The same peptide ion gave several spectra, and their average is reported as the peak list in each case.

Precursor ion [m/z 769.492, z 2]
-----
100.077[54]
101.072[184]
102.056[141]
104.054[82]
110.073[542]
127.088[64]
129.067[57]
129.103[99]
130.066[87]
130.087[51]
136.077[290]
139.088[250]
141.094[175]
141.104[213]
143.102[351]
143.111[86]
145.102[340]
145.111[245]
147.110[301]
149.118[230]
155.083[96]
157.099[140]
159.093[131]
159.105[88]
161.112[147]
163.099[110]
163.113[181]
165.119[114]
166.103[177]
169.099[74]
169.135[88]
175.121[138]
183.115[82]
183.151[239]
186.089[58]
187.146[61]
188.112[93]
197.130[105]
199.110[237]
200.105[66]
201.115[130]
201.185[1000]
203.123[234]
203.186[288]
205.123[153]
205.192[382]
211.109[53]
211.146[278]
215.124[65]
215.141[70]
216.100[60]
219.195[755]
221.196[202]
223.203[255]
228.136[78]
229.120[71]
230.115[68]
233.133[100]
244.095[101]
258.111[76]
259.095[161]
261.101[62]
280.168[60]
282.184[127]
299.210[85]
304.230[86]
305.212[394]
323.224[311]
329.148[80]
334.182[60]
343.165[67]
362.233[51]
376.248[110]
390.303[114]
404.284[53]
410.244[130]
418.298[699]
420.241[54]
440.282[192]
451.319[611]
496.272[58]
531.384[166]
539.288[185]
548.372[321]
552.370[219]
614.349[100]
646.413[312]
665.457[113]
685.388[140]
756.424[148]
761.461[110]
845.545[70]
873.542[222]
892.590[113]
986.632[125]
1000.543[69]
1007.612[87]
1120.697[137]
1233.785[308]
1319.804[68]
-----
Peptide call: [+304.2054]-LLDNLLTK[+304.2054] (prob. 0.99)
Modified residues: an iTRAQ 8-plex tag on the N-terminus and an iTRAQ 8-plex tag on K8 | Molecular formula: C56[13C]14H124N16[15N]2O19 | Theoretical neutral mass: 1536.9701 Da | Explained intensity: 20% | Protein: ATP-dependent zinc metalloprotease FtsH (ftsH, P0AAI3) | Stretches of unproven order: N4-L5
Labelled peaks:
- 305.212: cleaved tag
- 390.303: a1
- 418.298: b1
- 451.319: y1
- 531.384: b2
- 552.370: y2
- 646.413: b3
- 665.457: y3
- 845.545: a5
- 873.542: b5
- 892.590: y5
- 986.632: b6
- 1007.612: y6
- 1120.697: y7

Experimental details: Sample organism: Escherichia coli. Precursors were fragmented using HCD.